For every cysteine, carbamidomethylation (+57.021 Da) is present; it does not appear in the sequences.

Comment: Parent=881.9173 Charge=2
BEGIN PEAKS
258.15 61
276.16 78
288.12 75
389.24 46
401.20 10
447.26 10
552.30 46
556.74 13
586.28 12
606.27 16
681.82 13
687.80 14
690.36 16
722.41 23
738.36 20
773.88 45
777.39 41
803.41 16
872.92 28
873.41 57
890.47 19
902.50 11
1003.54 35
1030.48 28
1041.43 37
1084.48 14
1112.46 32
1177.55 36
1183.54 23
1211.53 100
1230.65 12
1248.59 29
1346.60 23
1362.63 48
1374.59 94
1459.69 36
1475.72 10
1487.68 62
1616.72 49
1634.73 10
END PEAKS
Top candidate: SEALNAFGNDAVYIEK with a sodium ion in place of a proton (+21.982 Da) (unlocalised) (90%)
Protein's organism: Myxococcus xanthus
Neutral mass: 1761.820 Da
Peak assignments: 1211.53: b12+, 1374.59: b13+, 276.16: y2+, 288.12: b3+, 1487.68: b14+, 258.15: y2-H2O+, 873.41: precursor-NH3++, 1616.72: b15+, 1362.63: y12+, 389.24: y3+, 552.30: y4+, 773.88: y14++, 1041.43: b10+, 1177.55: y10+, 1459.69: a14+, 1112.46: b11+, 1248.59: y11+, 872.92: precursor-H2O++, 1030.48: y9+, 722.41: y6+, 1183.54: a12+, 1346.60: a13+, 738.36: y13++, 681.82: y12++, 586.28: b6+, 401.20: b4+, 1475.72: y13+

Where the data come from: The sample is from Myxococcus xanthus DK 1622. Sample conditions: strain: DK1622 background; material: cells. Digestion was done with trypsin. Instrument: Orbitrap Exploris 480, HCD.